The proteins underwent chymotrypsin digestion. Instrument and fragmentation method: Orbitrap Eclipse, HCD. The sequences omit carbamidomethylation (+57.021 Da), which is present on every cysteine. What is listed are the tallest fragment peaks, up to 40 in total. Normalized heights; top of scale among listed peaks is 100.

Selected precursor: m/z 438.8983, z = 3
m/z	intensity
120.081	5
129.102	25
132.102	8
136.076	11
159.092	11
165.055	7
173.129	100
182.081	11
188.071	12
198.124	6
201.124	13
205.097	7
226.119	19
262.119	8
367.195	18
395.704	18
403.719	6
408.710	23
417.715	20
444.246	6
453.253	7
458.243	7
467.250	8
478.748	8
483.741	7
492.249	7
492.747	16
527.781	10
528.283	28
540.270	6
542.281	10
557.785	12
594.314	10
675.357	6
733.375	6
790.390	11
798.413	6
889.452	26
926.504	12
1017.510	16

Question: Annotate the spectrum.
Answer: y1 +Y at 182.081, y5 at 675.357, y6 +D at 790.390, y7 +V at 889.452, y8 +Q at 1017.510, y9++ +P at 557.785, b2 +SL at 201.124, b8++ at 467.250, b8-H2O++ at 458.243, a2 at 173.129, internal PQVDRH at 733.375, imm Y at 136.076

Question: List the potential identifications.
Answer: SLPQVDRHTVY
Conf.: very strong

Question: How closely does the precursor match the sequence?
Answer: A theoretical m/z of 438.8982 puts the error at +0.2 ppm.